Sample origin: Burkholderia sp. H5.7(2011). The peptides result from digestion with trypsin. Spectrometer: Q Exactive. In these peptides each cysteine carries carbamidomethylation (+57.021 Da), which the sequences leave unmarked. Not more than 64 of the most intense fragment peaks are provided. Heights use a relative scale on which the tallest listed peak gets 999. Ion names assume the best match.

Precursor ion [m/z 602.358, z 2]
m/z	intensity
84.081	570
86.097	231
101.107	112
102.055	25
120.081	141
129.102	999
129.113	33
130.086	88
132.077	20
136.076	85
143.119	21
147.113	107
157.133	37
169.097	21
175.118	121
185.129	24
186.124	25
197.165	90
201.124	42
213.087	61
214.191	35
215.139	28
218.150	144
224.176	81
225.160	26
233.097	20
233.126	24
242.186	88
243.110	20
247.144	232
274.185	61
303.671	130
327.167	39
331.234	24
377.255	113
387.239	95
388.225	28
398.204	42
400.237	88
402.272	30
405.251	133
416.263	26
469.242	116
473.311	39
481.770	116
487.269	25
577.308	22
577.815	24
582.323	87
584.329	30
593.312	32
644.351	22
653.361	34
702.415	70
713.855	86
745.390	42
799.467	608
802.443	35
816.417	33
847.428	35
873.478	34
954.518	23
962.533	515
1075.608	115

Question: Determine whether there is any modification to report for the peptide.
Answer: No.

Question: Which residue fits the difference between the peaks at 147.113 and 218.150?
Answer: A difference of 71.037 is observed; it matches alanine (A), residue mass 71.037.

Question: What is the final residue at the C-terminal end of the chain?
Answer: Residue: lysine (K).

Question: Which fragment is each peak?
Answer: 147.113 (y1 +K) | 218.150 (y2 +A) | 331.234 (y3 +L) | 402.272 (y4 +A) | 473.311 (y5 +A) | 702.415 (y7 +TQ) | 799.467 (y8 +P) | 400.237 (y8(2+)) | 962.533 (y9 +Y) | 481.770 (y9(2+)) | 1075.608 (y10 +I) | 242.186 (b2 +KI) | 405.251 (b3 +Y) | 802.443 (b7) | 873.478 (b8 +A) | 129.102 (y1-H2O) | 130.086 (y1-NH3) | 201.124 (y2-NH3) | 224.176 (b2-H2O) | 225.160 (b2-NH3) | 387.239 (b3-H2O) | 388.225 (b3-NH3) | 101.107 (a1) | 214.191 (a2) | 377.255 (a3) | 157.133 (internal AL-CO) | 185.129 (internal AL) | 327.167 (internal PTQ) | 398.204 (internal PTQA) | 469.242 (internal PTQAA) | 582.323 (internal PTQAAL) | 84.081 (K-NH3 immonium) | 86.097 (L/I immonium) | 136.076 (Y immonium)

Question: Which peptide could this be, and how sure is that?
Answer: KIYPTQAALAK (0.99)

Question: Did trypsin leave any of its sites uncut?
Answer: The peptide has 1, after K1.